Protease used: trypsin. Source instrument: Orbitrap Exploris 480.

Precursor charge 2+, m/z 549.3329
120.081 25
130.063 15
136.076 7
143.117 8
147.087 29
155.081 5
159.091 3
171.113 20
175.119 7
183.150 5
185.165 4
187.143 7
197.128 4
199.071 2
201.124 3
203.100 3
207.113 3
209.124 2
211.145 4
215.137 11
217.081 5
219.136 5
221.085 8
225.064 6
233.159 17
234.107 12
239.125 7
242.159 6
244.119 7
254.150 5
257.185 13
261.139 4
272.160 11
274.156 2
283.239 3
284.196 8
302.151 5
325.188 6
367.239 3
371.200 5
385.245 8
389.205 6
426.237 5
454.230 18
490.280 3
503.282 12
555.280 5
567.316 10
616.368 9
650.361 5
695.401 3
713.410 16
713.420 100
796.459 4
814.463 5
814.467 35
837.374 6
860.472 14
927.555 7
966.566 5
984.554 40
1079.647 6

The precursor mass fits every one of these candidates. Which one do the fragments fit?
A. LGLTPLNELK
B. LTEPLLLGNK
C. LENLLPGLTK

Choice A, LGLTPLNELK. b and y ions with a match: 8 for A, 2 for B and 1 for C.

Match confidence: 0.99
Ions assigned:
  713.42 y6
  814.47 y7
  171.11 b2
  454.23 PLNE internal
  503.28 y4
  272.16 GLT internal
  567.32 PLNEL internal
  616.37 y5
  284.20 b3
  143.12 a2
  385.25 b4
  927.56 y8
  325.19 PLN internal
  966.57 y9-H2O
  426.24 TPLN internal
  254.15 GLT-H2O internal
  183.15 PL-CO internal
  796.46 y7-H2O
  211.15 PL internal
  695.40 y6-H2O
  367.24 b4-H2O